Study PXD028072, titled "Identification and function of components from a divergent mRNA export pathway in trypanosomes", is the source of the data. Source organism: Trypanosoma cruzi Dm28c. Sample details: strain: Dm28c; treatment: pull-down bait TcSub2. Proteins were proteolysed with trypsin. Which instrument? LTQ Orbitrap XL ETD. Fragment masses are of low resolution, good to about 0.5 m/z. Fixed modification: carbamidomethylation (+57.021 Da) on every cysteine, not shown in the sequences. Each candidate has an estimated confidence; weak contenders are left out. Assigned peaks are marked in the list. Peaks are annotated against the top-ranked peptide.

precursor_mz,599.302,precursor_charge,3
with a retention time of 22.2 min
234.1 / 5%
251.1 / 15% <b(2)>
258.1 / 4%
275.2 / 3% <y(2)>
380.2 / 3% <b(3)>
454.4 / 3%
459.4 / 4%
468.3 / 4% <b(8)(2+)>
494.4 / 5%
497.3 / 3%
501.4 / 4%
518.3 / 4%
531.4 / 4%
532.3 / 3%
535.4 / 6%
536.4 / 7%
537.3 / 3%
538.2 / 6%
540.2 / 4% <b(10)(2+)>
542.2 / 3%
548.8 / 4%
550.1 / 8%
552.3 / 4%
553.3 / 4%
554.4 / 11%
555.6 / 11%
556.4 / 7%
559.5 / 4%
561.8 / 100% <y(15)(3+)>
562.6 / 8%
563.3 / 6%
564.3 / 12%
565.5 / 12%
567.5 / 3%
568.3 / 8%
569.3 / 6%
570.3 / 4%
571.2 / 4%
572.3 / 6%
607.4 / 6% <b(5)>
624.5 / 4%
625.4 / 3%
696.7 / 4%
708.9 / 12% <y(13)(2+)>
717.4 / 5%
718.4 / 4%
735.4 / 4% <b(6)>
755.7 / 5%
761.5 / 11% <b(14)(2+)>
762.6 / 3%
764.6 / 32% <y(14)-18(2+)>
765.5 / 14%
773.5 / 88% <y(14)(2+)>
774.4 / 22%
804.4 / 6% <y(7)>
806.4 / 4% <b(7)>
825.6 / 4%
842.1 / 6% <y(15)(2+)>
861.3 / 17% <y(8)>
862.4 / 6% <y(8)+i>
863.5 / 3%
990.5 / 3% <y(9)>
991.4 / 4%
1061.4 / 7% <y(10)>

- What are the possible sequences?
  IHENLKAEGSGQQEQK
P(correct): 0.99

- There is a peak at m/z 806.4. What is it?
  That's b(7) at m/z 806.4, in other words the first 7 residues (IHENLKA), charge 1+.

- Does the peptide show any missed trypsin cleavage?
  Count: 1. Location: after K6.

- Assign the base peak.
  Assignment for m/z 561.8: y(15)(3+), i.e. the last 15 residues (HENLKAEGSGQQEQK), charge 3+.

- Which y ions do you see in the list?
  y2, y7, y8, y9, y10, y13, y14 and y15.